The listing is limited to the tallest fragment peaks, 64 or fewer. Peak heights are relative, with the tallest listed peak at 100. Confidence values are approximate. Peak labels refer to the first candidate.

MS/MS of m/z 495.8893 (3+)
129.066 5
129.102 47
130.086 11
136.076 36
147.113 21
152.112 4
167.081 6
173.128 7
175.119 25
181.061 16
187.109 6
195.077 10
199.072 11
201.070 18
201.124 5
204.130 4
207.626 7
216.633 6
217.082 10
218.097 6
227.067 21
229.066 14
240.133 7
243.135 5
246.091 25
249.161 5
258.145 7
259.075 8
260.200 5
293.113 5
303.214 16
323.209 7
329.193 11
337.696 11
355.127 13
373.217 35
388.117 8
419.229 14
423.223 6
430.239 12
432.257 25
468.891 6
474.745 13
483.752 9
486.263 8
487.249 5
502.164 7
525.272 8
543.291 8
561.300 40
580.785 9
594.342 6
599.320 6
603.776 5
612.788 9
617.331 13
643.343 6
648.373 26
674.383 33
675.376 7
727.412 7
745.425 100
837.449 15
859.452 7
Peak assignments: 175.12 is y1+, 303.21 is y2+, 152.11 is y2++, 432.26 is y3+, 216.63 is y3++, 561.30 is y4+, 674.38 is y5+, 337.70 is y5++, 837.45 is y6+, 419.23 is y6++, 483.75 is y7++, 207.63 is y3-H2O++, 543.29 is y4-H2O+, 474.75 is y7-H2O++, 612.79 is y9-NH3++, 227.07 is b2-H2O+, 355.13 is b3-H2O+, 502.16 is b4-H2O+, 217.08 is a2+, 136.08 is immonium Y
Match: EDQM[Oxidation]EYLEEKR
Estimated confidence: firm, 99%
Modified residues: oxidation on M4
Matched intensity: 37%
Bonds covered: 7 of 10
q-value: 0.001

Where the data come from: Recorded for this sample: organism: Pseudodiploria clivosa; material: coral nubbin (tissue with skeleton). Digested with trypsin. The mass spectrometer was Orbitrap Fusion Lumos.